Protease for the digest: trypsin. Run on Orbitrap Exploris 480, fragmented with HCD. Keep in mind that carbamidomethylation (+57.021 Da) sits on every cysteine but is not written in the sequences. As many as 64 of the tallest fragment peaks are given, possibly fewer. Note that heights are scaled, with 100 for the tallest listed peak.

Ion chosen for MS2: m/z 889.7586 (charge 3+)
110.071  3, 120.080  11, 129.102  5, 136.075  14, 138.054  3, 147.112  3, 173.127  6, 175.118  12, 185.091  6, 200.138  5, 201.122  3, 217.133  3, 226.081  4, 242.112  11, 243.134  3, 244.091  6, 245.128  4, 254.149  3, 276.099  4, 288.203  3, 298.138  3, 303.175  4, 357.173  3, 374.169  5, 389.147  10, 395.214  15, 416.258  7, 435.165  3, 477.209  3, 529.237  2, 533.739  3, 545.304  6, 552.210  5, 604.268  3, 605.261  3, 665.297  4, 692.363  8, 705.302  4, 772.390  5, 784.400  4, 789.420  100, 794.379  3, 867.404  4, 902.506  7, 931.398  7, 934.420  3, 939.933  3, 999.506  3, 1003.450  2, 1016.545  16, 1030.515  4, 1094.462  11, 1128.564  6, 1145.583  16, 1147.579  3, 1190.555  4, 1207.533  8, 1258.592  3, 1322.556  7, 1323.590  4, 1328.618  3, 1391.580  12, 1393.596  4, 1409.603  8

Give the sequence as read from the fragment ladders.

The precursor has m/z 889.7586 and charge 3+, which gives a neutral mass of 2666.254 Da.

Series: y; read from: C-terminus; start: water plus a proton (19.018):
y1 175.118: +156.100 = R
y2 303.175: +128.057 = Q
y3 416.258: +113.083 = L/I
y4 545.304: +129.046 = E
y5 692.363: +147.059 = F
y6 789.420: +97.057 = P
y7 902.506: +113.086 = L/I
y8 1016.545: +114.039 = N
y9 1145.583: +129.038 = E
From the last y ion to the intact peptide (MH+): 1521.68 = a gap (residues unknown)

b series, reading in from the N-terminus, initial value a proton (1.007):
b2 185.091: +184.084 = perhaps P + S (order unknown)
b3 242.112: +57.021 = G
b4 389.147: +147.035 = M(+15.99)
b5 552.210: +163.063 = Y
b6 665.297: +113.087 = L/I
b8 931.398: +266.101 = perhaps E + H (order unknown)
b9 1094.462: +163.064 = Y
b10 1207.533: +113.071 = L/I
b11 1322.556: +115.023 = D
b12 1409.603: +87.047 = S

Across the two ladders, b 1409.603 to the complement of y 1145.583: 113.08 = L/I

What the steps support is [gap 184.084]GM(ox)YL[gap 266.101]YLDSLENLPFELQR; they leave the rest open. L stands for leucine or isoleucine, which have the same mass.

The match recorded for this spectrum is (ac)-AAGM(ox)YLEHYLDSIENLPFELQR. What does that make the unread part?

(ac)-AA weighs 184.085, for the gap of 184.084.
EH weighs 266.102, for the gap of 266.101.
Total: 2666.269 Da calculated, 2666.254 Da from the precursor.

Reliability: firm, 99%
Fragment ions: 110.071 [immonium H] | 120.080 [immonium F] | 136.075 [immonium Y] | 173.127 [SI-CO internal] | 175.118 [y1] | 185.091 [b2] | 201.122 [SI internal] | 217.133 [PF-CO internal] | 226.081 [EN-H2O internal] | 242.112 [b3] | 243.134 [LE internal] | 244.091 [EN internal] | 245.128 [PF internal] | 276.099 [AGM(ox) internal] | 303.175 [y2] | 357.173 [IEN internal] | 374.169 [PFE internal] | 389.147 [b4] | 395.214 [y6^2] | 416.258 [y3] | 529.237 [HYLD internal] | 545.304 [y4] | 552.210 [b5] | 604.268 [b10^2] | 665.297 [b6] | 692.363 [y5] | 705.302 [b12^2] | 772.390 [y6-NH3] | 789.420 [y6] | 902.506 [y7] | 931.398 [b8] | 939.933 [b16^2] | 999.506 [y8-NH3] | 1016.545 [y8] | 1094.462 [b9] | 1128.564 [y9-NH3] | 1145.583 [y9] | 1207.533 [b10] | 1322.556 [b11] | 1391.580 [b12-H2O] | 1409.603 [b12]